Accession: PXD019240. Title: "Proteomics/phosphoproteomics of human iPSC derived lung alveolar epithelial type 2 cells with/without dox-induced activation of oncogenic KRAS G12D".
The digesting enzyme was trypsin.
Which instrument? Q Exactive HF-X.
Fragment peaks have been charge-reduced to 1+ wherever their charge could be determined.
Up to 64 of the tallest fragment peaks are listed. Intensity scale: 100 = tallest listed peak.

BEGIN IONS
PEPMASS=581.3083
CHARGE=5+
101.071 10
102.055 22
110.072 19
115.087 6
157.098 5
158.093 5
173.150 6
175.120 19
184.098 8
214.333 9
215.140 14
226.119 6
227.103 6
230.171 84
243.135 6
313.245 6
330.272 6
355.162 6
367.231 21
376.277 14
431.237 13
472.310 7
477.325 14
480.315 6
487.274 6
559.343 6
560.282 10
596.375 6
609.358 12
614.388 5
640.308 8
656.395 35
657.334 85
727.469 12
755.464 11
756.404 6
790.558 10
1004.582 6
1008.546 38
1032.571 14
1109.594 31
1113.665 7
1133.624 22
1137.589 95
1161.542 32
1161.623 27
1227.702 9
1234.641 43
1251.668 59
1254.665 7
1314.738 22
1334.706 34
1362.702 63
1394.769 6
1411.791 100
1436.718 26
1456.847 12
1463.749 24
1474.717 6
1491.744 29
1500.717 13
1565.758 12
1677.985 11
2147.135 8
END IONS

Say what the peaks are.
175.120: y1 +R | 431.237: y3 +QQ | 560.282: y4 +E | 657.334: y5 +P | 756.404: y6 +V | 1113.665: y7 +K[TMT6plex] | 1227.702: y8 +N | 1314.738: y9 +S | 1411.791: y10 +P | 367.231: b1 +[TMT6plex]-H | 480.315: b2 +L | 609.358: b3 +E | 1008.546: b6 +QRD | 1137.589: b7 +E | 1234.641: b8 +P | 1362.702: b9 +Q | 1491.744: b10 +E | 2147.135: b14 | 158.093: y1-NH3 | 640.308: y5-NH3 | 1394.769: y10-NH3 | 1474.717: b10-NH3 | 1109.594: a7 | 1334.706: a9 | 1463.749: a10 | 215.140: internal-LE-CO | 226.119: internal-PQ | 227.103: internal-EP | 243.135: internal-LE | 355.162: internal-EPQ | 472.310: internal-NK[TMT6plex] | 559.343: internal-SNK[TMT6plex] | 656.395: internal-PSNK[TMT6plex] | 755.464: internal-PSNK[TMT6plex]V | 101.071: imm Q | 102.055: imm E | 110.072: imm H | 230.171: whole tag

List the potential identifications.
[TMT6plex]-HLEQRDEPQEPSNK[TMT6plex]VPEQQR - firm, 99%

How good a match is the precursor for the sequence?
The theoretical m/z is 581.3093, which gives an error of -1.6 ppm.

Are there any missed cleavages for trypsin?
2, after R5 and K14.